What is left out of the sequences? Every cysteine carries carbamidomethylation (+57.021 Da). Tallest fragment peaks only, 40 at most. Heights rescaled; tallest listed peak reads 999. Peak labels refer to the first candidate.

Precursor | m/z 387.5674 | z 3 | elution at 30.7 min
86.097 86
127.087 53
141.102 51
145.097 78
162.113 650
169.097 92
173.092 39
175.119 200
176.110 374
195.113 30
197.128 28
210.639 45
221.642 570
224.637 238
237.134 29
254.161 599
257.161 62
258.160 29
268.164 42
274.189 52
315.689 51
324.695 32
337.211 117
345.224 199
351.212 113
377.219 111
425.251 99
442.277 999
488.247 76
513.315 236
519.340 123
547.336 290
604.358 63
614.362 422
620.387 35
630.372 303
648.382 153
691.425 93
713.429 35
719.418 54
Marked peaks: y1 (175.119), y2 (274.189), y3 (345.224), y4 (442.277), y4^2+ (221.642), y5 (513.315), y5^2+ (257.161), y6 (614.362), y7 (713.429), b2 (254.161), b3 (351.212), b3^2+ (176.110), b4^2+ (224.637), b5 (547.336), b6 (648.382), b6^2+ (324.695), b7 (719.418), y4-NH3 (425.251), b2-NH3 (237.134), b6-H2O (630.372), b6-H2O^2+ (315.689), a5 (519.340), a6 (620.387), a7 (691.425), AP-CO internal (141.102), TA-CO internal (145.097), AP internal (169.097), TA internal (173.092), PP internal (195.113), PV internal (197.128), PAV internal (268.164)
Shortlist:
1) RPPPVTAPAVR (prob. 0.70)
Precursor neutral mass: 1159.680 Da

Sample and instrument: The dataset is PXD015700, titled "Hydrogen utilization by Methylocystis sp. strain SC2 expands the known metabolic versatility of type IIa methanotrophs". Organism: Methylocystis hydrogenophila. Sample conditions: strain: SC2; material: cells. Enzymatic digestion was performed using trypsin. Data were collected on Q Exactive.